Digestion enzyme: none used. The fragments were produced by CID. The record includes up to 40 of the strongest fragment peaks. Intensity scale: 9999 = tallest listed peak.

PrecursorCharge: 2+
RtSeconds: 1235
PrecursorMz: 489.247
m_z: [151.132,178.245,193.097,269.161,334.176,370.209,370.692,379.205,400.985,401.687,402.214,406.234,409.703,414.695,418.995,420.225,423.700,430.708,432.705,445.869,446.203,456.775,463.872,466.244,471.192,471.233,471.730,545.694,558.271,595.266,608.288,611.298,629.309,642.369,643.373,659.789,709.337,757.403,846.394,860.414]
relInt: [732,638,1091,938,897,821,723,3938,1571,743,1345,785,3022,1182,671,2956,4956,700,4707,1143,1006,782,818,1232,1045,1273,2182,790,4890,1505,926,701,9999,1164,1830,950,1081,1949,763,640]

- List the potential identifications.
    GYKAGMTHI (prob. 99%)

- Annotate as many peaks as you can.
  193.097 → a2
269.161 → y2
370.209 → y3
370.692 → y7-NH3++
379.205 → y7++
402.214 → b4-H2O
414.695 → b8-H2O++
420.225 → b4
423.700 → b8++
558.271 → y5
608.288 → b6
611.298 → y6-H2O
629.309 → y6
709.337 → b7
757.403 → y7
846.394 → b8

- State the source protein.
  Large ribosomal subunit protein uL3 (RPL3, P39023), residues 48 to 56.

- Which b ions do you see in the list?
  b4, b6, b7 and b8.

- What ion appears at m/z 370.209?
  The signal at m/z 370.209 corresponds to y3, namely the last 3 residues (THI), charge 1+.